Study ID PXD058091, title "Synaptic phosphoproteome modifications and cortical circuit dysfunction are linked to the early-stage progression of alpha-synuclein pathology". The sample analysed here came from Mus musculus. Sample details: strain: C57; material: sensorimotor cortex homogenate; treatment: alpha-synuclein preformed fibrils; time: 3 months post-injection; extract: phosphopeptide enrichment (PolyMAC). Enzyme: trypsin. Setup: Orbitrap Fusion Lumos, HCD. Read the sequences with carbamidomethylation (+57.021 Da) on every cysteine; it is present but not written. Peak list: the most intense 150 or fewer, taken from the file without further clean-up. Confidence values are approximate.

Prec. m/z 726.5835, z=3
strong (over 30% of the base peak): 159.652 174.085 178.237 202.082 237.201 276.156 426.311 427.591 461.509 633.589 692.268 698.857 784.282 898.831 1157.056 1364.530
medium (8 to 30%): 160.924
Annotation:
y2	276.156
y6	692.268
y14^2	784.282
b2	202.082
a2	174.085
Peptide: SNT[Phospho]PMGDKDDDDDDDADEK
Assignment confidence: 60%